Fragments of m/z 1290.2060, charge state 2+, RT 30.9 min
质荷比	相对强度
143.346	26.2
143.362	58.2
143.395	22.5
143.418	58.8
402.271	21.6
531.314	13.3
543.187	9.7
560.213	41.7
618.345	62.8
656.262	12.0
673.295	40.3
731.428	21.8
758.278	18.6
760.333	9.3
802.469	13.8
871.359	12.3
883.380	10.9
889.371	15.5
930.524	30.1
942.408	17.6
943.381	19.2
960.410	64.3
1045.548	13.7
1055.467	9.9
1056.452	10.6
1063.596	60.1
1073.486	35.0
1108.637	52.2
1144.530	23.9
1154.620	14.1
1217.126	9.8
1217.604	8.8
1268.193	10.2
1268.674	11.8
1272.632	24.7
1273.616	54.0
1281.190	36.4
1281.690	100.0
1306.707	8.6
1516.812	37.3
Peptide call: YAELRAQLKAEKDYIGLTMLPR
How sure: 0.60
Peak assignments:
m/z 1063.596: y9
m/z 1108.637: y19++
m/z 1154.620: b20++
m/z 1281.190: prec-H2O++
m/z 1281.690: prec-NH3++
m/z 1306.707: y11
m/z 1516.812: b13

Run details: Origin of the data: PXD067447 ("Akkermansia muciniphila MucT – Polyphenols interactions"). Sample origin: Akkermansia muciniphila ATCC BAA-835. Sample details: strain: MucT (ATCC BAA-835); material: cells; medium: basal medium; treatment: vehicle control; time: 21 h. Digest: trypsin. Acquisition: HCD on Orbitrap Exploris 480.